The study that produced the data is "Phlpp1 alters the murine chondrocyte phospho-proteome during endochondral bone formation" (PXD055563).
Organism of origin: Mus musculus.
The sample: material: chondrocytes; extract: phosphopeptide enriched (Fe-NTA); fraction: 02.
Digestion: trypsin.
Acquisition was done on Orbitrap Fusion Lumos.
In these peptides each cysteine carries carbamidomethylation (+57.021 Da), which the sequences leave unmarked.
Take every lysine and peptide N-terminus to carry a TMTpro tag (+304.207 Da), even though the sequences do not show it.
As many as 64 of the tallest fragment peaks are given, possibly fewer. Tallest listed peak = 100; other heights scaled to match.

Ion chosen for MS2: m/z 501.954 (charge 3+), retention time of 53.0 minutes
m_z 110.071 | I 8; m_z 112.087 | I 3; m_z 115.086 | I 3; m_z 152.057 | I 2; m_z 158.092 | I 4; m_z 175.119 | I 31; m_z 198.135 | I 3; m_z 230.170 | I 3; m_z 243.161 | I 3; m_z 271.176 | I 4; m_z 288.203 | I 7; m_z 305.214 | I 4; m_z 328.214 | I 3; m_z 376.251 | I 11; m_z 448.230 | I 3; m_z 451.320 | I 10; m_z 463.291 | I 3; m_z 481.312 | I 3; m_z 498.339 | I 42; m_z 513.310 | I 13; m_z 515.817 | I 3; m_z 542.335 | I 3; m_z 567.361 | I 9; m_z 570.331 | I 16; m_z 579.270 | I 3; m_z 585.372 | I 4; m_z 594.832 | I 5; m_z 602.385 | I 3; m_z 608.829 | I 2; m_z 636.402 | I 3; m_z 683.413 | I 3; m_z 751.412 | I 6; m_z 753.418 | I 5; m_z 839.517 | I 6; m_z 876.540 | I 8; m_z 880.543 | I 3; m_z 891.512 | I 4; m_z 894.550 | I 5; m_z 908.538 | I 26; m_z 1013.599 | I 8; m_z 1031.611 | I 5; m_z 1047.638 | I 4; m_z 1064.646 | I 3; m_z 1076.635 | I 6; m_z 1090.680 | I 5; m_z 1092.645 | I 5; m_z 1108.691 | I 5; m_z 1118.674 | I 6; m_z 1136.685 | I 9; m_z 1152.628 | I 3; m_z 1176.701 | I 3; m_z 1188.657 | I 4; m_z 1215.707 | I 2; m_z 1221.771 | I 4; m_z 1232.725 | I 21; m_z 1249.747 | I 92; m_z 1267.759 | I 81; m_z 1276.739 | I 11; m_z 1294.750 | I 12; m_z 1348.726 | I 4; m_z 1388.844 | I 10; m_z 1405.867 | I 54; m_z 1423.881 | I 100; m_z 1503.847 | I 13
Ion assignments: y1 +R (175.119), y2 +L (288.203), y4 +PL (498.339), b1 +A (376.251), b2 +H (513.310), b3 +G (570.331), b4 +L (683.413), b5 +R (839.517), b8^2 +S(ph)PL (608.829), y1-NH3 (158.092), y2-NH3 (271.176), y4-NH3 (481.312), y5-H3PO4 (567.361), y9-H3PO4^2 (515.817), b6-H3PO4 (908.538), b8-H3PO4 (1118.674), a3 (542.335), precursor (1503.847), imm(H) (110.071), imm(R-NH3) (112.087), whole tag (305.214)
Interpretation: AHGLRS(ph)PLLR (99%)
Modifications: phosphorylation on S6 | Elemental formula: C57[13C]7H112N19[15N]2O18P | Calculated mass: 1502.8407 Da | Explained intensity: 29% | Backbone bonds with an ion: 8 of 9 | Taxon: Mus musculus | Measured neutral mass: 1502.840 Da | Residues whose order the peaks leave open: P7-L8